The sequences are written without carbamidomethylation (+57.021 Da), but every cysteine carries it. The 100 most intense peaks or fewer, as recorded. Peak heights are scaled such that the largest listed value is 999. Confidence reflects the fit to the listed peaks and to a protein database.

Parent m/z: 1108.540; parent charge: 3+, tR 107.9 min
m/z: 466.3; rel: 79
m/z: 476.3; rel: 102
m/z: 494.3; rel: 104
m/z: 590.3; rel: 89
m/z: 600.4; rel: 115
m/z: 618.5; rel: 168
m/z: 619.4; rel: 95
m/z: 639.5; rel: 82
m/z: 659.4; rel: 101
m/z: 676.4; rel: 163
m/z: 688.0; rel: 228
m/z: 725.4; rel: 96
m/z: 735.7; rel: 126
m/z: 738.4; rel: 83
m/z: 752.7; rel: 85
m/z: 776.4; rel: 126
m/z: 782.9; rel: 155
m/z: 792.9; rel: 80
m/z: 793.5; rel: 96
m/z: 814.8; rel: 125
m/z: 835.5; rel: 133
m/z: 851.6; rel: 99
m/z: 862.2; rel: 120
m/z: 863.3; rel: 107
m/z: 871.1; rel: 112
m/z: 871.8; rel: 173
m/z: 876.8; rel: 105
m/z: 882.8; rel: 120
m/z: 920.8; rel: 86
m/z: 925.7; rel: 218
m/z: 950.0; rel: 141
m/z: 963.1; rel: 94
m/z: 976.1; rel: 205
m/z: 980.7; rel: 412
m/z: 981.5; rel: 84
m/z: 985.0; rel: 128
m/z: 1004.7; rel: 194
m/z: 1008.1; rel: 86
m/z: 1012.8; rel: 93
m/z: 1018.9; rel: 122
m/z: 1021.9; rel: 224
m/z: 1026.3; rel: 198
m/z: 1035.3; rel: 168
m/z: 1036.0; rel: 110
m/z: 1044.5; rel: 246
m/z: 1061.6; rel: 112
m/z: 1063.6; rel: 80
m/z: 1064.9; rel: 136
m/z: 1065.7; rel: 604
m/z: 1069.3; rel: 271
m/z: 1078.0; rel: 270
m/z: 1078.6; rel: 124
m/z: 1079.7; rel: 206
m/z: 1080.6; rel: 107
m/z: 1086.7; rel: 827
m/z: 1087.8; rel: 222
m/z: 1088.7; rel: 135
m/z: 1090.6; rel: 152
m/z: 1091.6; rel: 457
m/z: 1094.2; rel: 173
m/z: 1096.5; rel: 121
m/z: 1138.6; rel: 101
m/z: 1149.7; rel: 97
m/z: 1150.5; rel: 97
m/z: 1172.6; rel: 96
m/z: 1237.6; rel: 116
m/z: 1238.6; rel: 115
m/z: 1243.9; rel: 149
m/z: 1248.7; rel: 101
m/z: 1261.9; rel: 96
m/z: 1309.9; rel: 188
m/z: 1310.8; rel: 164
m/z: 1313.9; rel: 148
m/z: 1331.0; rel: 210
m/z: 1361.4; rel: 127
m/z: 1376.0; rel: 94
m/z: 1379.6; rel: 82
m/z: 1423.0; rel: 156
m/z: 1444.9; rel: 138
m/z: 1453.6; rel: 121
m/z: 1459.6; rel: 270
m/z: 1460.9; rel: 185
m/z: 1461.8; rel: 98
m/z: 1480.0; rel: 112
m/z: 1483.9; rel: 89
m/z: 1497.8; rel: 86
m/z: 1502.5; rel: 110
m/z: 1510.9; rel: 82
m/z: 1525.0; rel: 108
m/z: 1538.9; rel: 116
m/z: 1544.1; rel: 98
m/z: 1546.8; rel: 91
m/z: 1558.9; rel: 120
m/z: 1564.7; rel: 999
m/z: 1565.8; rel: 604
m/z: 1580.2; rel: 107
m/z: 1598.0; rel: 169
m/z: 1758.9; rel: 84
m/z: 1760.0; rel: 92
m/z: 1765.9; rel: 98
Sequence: HDIQPVNTINNGAIASIPDDSAVEVNCVMTK isolated at M+1
Confidence: weak
Runners-up: HDIQPVNTINN[+0.9840]GAIASIPDDSAVEVNCVMTK - very weak
Protein match: Probable 6-phospho-beta-glucosidase (licH, P46320)
Taxon: Bacillus subtilis
Neutral mass: 3322.598 Da (M+1 peak)
Peaks accounted for for the leading candidate: 1564.7 is y14, 1565.8 is y14 M+1, 980.7 is y8, 688.0 is b13²⁺, 1079.7 is y9, 1096.5 is y21²⁺, 1558.9 is b15, 1237.6 is y11, 1061.6 is y9-H2O, 1080.6 is y9 M+1, 494.3 is b4, 476.3 is b4-H2O, 851.6 is y7, 1546.8 is y14-H2O, 752.7 is y6, 466.3 is a4

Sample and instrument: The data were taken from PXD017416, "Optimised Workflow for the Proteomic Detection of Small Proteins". The sample derives from Bacillus subtilis subsp. subtilis str. 168. Digest: trypsin. These are CID spectra. Low-resolution MS/MS; allow 0.5 m/z on fragment masses.